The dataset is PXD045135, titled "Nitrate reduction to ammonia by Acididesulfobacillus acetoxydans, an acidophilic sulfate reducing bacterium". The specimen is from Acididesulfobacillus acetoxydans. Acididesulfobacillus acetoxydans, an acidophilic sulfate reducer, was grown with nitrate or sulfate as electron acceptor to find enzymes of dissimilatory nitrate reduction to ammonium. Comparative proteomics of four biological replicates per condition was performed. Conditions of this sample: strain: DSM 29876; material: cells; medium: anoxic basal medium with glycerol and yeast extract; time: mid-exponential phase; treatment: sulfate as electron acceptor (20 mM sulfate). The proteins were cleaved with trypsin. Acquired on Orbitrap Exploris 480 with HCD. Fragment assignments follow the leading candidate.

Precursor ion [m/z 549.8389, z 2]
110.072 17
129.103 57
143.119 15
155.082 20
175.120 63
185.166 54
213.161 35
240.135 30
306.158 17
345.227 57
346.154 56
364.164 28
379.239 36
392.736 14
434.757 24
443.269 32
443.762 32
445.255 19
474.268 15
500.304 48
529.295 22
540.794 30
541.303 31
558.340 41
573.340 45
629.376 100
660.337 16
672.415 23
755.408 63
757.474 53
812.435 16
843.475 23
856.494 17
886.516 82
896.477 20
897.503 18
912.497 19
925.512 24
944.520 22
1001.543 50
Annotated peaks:
629.376	y6
886.516	y8
175.120	y1
185.166	a2
757.474	y7
500.304	y9^2
558.340	y5
379.239	y7^2
213.161	b2
443.762	y8^2
434.757	y8-H2O^2
445.255	y4
Leading candidate: VLEKALQAAR [near certain]
Calculated mass: 1097.6557 Da; Precursor error: +6.9 ppm; Bonds covered: 7 of 9; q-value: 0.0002; Protein: DNA gyrase subunit B (gyrB, A0A8S0WL58); Location: 412-421; Species: Acididesulfobacillus acetoxydans; Order not shown by the fragments: Q7-A9